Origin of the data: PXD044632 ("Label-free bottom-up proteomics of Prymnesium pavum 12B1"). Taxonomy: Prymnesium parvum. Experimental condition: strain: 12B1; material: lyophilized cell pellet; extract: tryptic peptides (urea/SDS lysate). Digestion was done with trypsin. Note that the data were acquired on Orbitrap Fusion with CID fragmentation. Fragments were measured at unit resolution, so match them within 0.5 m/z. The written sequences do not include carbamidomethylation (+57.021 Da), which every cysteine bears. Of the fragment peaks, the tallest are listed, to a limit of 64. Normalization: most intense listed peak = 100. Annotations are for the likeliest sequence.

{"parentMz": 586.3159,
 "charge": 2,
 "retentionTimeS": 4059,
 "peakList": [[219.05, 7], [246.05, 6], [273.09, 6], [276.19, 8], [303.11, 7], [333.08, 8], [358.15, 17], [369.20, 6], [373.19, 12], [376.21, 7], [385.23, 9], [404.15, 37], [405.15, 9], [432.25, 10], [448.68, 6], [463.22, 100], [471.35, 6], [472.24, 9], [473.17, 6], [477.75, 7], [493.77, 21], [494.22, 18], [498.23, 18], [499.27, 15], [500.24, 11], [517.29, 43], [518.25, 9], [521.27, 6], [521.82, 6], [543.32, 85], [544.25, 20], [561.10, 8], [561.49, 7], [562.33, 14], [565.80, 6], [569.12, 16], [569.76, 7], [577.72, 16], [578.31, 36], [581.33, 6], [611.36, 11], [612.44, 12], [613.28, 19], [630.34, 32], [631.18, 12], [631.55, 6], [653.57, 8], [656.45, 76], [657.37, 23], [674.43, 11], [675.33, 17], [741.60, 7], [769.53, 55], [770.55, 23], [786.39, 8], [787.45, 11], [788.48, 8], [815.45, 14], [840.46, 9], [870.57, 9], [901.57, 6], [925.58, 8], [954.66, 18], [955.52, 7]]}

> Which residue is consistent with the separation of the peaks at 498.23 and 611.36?
The gap amounts to 113.13; the matching residue is leucine or isoleucine (L/I) at residue mass 113.08.

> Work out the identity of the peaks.
- y2, 246.05
- y3, 303.11
- b4, 385.23
- y4, 432.25
- b5, 498.23
- y5, 561.10
- b6, 611.36
- y6, 674.43
- y7, 787.45
- y7 iso1, 788.48

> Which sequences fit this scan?
AAELLLEEGAR - confident, 99%

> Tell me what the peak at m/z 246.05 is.
Peak m/z 246.05 -> y2: the last 2 residues (AR), charge 1+.